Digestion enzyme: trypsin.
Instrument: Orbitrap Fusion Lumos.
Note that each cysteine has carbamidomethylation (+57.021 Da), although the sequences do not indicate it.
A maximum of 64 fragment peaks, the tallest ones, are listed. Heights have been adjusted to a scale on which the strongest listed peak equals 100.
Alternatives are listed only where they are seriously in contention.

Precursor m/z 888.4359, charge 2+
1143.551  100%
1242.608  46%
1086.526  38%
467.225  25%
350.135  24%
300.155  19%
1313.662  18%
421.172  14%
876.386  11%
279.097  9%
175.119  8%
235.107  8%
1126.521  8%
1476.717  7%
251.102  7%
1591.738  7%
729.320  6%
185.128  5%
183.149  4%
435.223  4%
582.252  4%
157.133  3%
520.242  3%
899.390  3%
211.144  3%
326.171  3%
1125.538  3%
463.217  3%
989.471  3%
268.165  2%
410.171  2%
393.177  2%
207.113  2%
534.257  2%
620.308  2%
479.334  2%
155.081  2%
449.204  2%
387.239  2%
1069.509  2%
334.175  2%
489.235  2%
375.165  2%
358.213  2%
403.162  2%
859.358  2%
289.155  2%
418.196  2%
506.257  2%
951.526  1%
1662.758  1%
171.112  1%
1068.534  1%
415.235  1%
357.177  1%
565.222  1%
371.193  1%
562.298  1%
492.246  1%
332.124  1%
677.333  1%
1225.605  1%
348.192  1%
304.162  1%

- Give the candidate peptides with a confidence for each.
  IADYAVGPIFFDYER
ID confidence: firm

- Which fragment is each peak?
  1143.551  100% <y9>
1242.608  46% <y10>
1086.526  38% <y8>
467.225  25% <y3>
350.135  24% <internal ADY>
300.155  19% <b3>
1313.662  18% <y11>
421.172  14% <internal ADYA>
876.386  11% <y6>
279.097  9% <internal DY>
175.119  8% <y1>
235.107  8% <internal YA>
1126.521  8% <y9-NH3>
1476.717  7% <y12>
251.102  7% <internal DY-CO>
1591.738  7% <y13>
729.320  6% <y5>
185.128  5% <b2>
183.149  4% <internal PI-CO>
435.223  4% <a4>
582.252  4% <y4>
157.133  3% <a2>
520.242  3% <?>
899.390  3% <?>
211.144  3% <internal PI>
326.171  3% <?>
1125.538  3% <y9-H2O>
463.217  3% <b4>
989.471  3% <y7>
268.165  2% <internal GPI>
410.171  2% <internal FFD>
393.177  2% <?>
207.113  2% <internal YA-CO>
534.257  2% <b5>
620.308  2% <internal PIFFD>
479.334  2% <?>
155.081  2% <internal GP>
449.204  2% <internal DYAV>
387.239  2% <?>
1069.509  2% <y8-NH3>
334.175  2% <internal YAV>
489.235  2% <?>
375.165  2% <?>
358.213  2% <internal PIF>
403.162  2% <?>
859.358  2% <y6-NH3>
289.155  2% <?>
418.196  2% <?>
506.257  2% <a5>
951.526  1% <?>
1662.758  1% <y14>
171.112  1% <internal AV>
1068.534  1% <?>
415.235  1% <internal GPIF>
357.177  1% <?>
565.222  1% <y4-NH3>
371.193  1% <?>
562.298  1% <?>
492.246  1% <?>
332.124  1% <?>
677.333  1% <?>
1225.605  1% <?>
348.192  1% <?>
304.162  1% <y2>

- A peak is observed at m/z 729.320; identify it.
  m/z 729.320 represents y5, namely the last 5 residues (FDYER), charge 1+.

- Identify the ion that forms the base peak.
  The peak at m/z 1143.551 belongs to y9, i.e. the last 9 residues (GPIFFDYER), charge 1+.

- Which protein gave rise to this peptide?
  Glutathione S-transferase unclassified 1 (g.19215, A0A1B6GPJ0, Cuerna arida), residues 110 to 124.